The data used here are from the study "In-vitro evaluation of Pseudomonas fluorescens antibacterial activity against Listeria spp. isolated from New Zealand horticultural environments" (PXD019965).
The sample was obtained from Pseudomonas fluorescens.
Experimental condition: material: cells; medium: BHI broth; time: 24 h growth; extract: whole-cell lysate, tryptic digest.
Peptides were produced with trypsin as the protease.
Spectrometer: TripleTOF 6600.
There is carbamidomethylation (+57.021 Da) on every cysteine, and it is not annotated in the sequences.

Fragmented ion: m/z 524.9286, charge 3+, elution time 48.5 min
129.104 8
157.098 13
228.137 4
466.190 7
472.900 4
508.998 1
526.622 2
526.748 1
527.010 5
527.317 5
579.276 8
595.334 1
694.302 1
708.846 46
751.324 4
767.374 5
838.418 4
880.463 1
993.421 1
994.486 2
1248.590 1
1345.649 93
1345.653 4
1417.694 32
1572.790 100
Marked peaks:
129.104 a2
157.098 b2
228.137 b3
466.190 y3
472.900 y14+++
579.276 y4
694.302 y5
708.846 y14++
751.324 y6
993.421 y10
1248.590 y12
1345.649 y13
Best candidate: GVAPVRGGGAGDLMCR (secure, 99%)
Elemental formula: C63H109N23O20S2
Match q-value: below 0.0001
Source protein: Chaperone protein DnaJ (dnaJ, C3K274)
Location: 311-326
Residues whose order the peaks leave open: G1-V2, V5-R6, G7-A10, M14-R16